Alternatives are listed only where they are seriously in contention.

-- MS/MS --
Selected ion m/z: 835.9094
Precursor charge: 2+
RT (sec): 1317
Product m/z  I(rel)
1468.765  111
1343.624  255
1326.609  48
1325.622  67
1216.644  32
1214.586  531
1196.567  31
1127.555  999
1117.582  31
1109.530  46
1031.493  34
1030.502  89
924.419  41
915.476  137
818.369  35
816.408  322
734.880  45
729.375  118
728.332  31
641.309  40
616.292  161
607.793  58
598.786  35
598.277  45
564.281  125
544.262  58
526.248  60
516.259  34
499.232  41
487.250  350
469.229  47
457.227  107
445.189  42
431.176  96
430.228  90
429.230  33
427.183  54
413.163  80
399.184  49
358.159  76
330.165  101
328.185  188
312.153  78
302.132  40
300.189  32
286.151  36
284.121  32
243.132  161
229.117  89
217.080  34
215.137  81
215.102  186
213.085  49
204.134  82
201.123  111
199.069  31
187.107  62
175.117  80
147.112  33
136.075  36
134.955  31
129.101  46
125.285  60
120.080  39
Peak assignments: y1 +K = 147.112; y2 +G = 204.134; y4 +PE = 430.228; y5 +G = 487.250; y6 +E = 616.292; y7 +L = 729.375; y8 +S = 816.408; y9 +V = 915.476; y10 +D = 1030.502; y11 +P = 1127.555; y11^2 = 564.281; y12 +S = 1214.586; y12^2 = 607.793; y13 +E = 1343.624; b2 +VD = 215.102; b3 +I = 328.185; b4 +E = 457.227; b5 +S = 544.262; b6 +P = 641.309; y1-H2O = 129.101; y6-H2O = 598.277; y12-H2O = 1196.567; y12-H2O^2 = 598.786; y13-H2O = 1325.622; y13-NH3 = 1326.609; b5-H2O = 526.248; b9-H2O = 924.419; a2 = 187.107; a3 = 300.189; a4 = 429.230; int. ES-H2O = 199.069; int. SL = 201.123; int. PD = 213.085; int. IE-CO = 215.137; int. ES = 217.080; int. DI = 229.117; int. IE = 243.132; int. EGP = 284.121; int. DVS = 302.132; int. PDV = 312.153; int. IES = 330.165; int. DIE = 358.159; int. SPDV = 399.184; int. EGPE = 413.163; int. DIES = 445.189
Hits:
- VDIESPDVSLEGPEGK - 99%
Modified residues: none | Elemental formula: C71H115N17O29 | Precursor error: -0.2 ppm | Explained intensity: 86% | Cleavages seen: 13 of 15 | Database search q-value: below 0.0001 | Observed mass: 1669.804 Da | Stretches of unproven order: V1-D2, P13-E14

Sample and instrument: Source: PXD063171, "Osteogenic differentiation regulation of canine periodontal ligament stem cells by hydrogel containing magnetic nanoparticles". The sample is from Canis lupus lupus. Sample details: material: periodontal ligament stem cells. Protein digestion was performed with trypsin. Recorded on Q Exactive.